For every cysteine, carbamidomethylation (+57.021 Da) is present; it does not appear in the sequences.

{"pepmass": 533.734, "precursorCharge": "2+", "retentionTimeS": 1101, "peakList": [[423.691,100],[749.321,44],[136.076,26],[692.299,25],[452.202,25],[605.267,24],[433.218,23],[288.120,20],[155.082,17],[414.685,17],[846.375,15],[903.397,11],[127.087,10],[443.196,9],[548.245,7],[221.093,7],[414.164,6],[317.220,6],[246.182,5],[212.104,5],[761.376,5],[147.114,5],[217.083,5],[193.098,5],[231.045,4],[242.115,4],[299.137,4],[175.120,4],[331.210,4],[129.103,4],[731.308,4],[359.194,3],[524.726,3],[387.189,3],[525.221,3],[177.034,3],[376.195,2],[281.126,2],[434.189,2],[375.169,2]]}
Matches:
1. YGPGSGDGGSGR (confidence 99%)
Elemental formula: C42H63N15O18 | Calculated mass: 1065.4476 Da | Matched intensity: 85% | Precursor neutral mass: 1065.453 Da
Peaks accounted for:
internal-GP-CO: 127.087
imm Y: 136.076
internal-GP: 155.082
y(1): 175.120
a(2): 193.098
internal-GPG: 212.104
b(2): 221.093
internal-PGS: 242.115
internal-GPGS: 299.137
b(4): 375.169
y(4): 376.195
internal-PGSGD: 414.164
y(10)-H2O++: 414.685
y(10)++: 423.691
y(5): 433.218
y(11)-H2O++: 443.196
y(11)++: 452.202
precursor-H2O++: 524.726
precursor-NH3++: 525.221
y(6): 548.245
y(7): 605.267
y(8): 692.299
y(9)-H2O: 731.308
y(9): 749.321
y(10): 846.375
y(11): 903.397

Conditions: The sample is from Homo sapiens. Sample details: material: saliva; clinical group: healthy; fraction: 5. Digestion: trypsin. Fragmentation used: HCD.